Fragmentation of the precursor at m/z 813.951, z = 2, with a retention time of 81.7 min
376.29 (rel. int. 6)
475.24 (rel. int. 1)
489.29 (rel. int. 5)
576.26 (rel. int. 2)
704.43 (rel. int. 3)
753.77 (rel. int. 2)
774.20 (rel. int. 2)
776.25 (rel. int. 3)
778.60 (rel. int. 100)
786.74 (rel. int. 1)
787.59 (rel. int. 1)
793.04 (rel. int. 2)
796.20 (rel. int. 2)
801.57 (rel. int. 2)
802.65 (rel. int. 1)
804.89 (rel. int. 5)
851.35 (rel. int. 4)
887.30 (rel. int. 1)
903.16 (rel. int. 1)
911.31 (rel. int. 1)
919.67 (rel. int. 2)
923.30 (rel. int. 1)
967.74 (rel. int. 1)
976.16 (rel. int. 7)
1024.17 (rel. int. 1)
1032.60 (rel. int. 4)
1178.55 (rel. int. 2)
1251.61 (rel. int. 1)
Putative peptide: YEGVVDIFQTVK[+229.1629]
Est. probability: 0.90
Mods: a TMT 6/10/11-plex tag on K12
Molecular formula: C73[13C]4H120N15[15N]O22
Calculated mass: 1625.8868 Da
Backbone bonds with an ion: 5 of 11
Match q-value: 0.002
Precursor neutral mass: 1625.887 Da
Residues whose order the peaks leave open: Y1-I7
Fragment assignments:
- 376.29: y1
- 804.89: prec-H2O++
- 851.35: y5
- 704.43: y4
- 776.25: b7
- 576.26: y3
- 475.24: y2
- 923.30: b8

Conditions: Taxon: Mus musculus. The protease used was trypsin. Fragmented using CID. Low-resolution MS/MS; allow 0.5 m/z on fragment masses.